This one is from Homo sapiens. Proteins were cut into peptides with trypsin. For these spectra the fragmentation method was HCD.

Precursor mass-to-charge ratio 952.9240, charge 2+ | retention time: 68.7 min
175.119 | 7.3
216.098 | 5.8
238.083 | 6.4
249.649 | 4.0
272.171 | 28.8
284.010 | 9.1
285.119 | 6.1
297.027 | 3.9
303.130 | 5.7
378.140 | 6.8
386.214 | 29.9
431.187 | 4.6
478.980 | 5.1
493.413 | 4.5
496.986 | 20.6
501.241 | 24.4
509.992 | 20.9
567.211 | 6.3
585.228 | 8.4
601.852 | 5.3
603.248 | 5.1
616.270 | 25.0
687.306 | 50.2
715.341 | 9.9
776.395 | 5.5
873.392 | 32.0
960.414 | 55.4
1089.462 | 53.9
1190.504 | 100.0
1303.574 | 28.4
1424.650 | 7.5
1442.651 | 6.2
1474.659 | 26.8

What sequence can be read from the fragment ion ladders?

Charge 2+ and m/z 952.9240 put the neutral mass of the precursor at 1903.833 Da.

Reading the y ions from the C-terminus, with water plus a proton (19.018) as the start:
y1 175.119: +156.101 = R
y2 272.171: +97.052 = P
y3 386.214: +114.043 = N
y4 501.241: +115.027 = D
y5 616.270: +115.029 = D
y6 687.306: +71.036 = A
y7 873.392: +186.086 = W
y8 960.414: +87.022 = S
y9 1089.462: +129.048 = E
y10 1190.504: +101.042 = T
y11 1303.574: +113.070 = L/I
Delta (MH+ - last y): 601.27 = unidentified residues

We read the b series from the N-terminus, starting from a proton (1.007):
b? 216.098: +215.091 = possibly N + T, or Q + S
b? 303.130: +87.032 = S
b? 431.187: +128.057 = Q
b? 715.341: +284.154 = possibly Q + R

Joining the ladders at b 431.187 and y 1303.574: 171.09 = unidentified residues

Together the steps give <gap 215.091>SQ<gap 171.09>LTESWADDNPR, with each open stretch written as its mass. Leu and Ile weigh the same, so both are written L.

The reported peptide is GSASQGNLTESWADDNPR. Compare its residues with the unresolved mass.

215.091: GSA, 215.091 by calculation
171.09: GN, 171.064 by calculation
Its calculated mass is 1903.830 Da, and the precursor gives 1903.833.

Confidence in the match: near certain
Fragment ions: 175.119 y(1), 272.171 y(2), 386.214 y(3), 501.241 y(4), 616.270 y(5), 687.306 y(6), 873.392 y(7), 960.414 y(8), 1089.462 y(9), 1190.504 y(10), 1303.574 y(11), 1474.659 y(13), 216.098 b(3), 303.130 b(4), 431.187 b(5), 715.341 b(8), 285.119 b(4)-H2O, 585.228 b(7)-NH3